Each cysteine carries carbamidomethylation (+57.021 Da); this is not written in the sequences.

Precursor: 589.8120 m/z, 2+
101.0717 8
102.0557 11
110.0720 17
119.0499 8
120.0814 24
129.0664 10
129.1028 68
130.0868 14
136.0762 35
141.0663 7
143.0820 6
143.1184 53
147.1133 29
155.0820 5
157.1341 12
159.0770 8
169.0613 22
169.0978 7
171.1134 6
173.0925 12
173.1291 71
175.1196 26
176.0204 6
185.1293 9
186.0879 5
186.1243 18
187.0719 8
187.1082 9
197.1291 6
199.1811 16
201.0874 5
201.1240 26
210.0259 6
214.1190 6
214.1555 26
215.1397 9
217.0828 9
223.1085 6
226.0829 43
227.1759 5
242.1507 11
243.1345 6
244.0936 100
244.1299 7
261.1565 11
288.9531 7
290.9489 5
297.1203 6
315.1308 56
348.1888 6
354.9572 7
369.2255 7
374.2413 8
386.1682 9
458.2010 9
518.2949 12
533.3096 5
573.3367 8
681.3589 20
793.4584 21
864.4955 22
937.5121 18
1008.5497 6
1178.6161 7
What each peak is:
- Imm-F, 120.0814
- y1-H2O, 129.1028
- y1-NH3, 130.0868
- y1, 147.1133
- a2, 159.0770
- b2-H2O, 169.0613
- b2, 187.0719
- b3-H2O, 226.0829
- b3, 244.0936
- y2-NH3, 244.1299
- y2, 261.1565
- b4-H2O, 297.1203
- b4, 315.1308
- y3, 374.2413
- b5, 386.1682
- y7, 793.4584
- y8, 864.4955
- precursor, 1178.6161
Interpretation: [Formyl]-GTGAAGSFKLNK (fairly high)
Modified residues: formylation on the N-terminus
Formula: C51H83N15O17
Monoisotopic mass: 1177.6091 Da
Error: +0.3 ppm
Intensity explained: 44%
Cleavages seen: 7 of 11
Protein match: Histone H1.1 (H1-1, P43275)
Location: 100-111
Species: Mus musculus
Measured neutral mass: 1177.609 Da

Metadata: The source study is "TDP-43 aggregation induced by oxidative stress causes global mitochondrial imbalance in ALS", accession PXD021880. Organism: Mus musculus. Proteins were subjected to digestion with trypsin. Instrument for these spectra: Q Exactive HF. Fragment m/z values are singly charged equivalents where a charge could be assigned, and as recorded otherwise.